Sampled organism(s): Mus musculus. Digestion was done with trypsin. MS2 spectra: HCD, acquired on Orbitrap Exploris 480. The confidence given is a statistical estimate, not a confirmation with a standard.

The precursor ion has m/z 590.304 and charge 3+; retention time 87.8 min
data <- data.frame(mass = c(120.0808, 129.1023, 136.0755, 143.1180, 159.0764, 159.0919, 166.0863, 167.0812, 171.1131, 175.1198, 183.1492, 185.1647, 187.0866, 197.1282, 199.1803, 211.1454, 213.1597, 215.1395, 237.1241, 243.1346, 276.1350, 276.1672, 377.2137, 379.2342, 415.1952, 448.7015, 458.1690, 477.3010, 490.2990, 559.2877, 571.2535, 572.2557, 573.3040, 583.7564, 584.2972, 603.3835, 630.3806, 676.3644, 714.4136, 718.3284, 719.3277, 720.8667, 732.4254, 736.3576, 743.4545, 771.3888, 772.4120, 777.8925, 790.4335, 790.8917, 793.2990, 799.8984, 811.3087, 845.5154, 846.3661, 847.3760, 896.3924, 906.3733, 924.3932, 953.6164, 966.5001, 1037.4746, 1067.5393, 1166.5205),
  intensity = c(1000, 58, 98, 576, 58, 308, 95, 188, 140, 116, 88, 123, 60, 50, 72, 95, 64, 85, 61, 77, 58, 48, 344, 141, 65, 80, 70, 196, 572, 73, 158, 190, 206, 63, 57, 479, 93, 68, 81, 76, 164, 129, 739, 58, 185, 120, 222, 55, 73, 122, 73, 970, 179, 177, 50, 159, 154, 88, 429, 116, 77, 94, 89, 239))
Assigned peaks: 175.1198 = y1; 276.1672 = y2; 377.2137 = y3; 490.2990 = y4; 603.3835 = y5; 732.4254 = y6; 845.5154 = y7; 720.8667 = y12^2; 771.3888 = y13^2; 799.8984 = y14^2; 171.1131 = b2; 811.3087 = b8; 924.3932 = b9; 1037.4746 = b10; 1166.5205 = b11; 714.4136 = y6-18; 790.8917 = y14-18^2; 793.2990 = b8-18; 143.1180 = a2; 896.3924 = a9; 584.2972 = precursor-18^3; 159.0764 = int(GT); 197.1282 = int(TL-18); 215.1395 = int(TL); 243.1346 = int(IE)
Best match: GLGTDEDTLIEILTTR and a sodium ion in place of a proton (+21.982 Da), position not fixed by the fragments (0.90)
From protein: Annexin A1 (Anxa1, P10107)
Position in protein: 129-144
Organism: Mus musculus
Observed mass: 1767.890 Da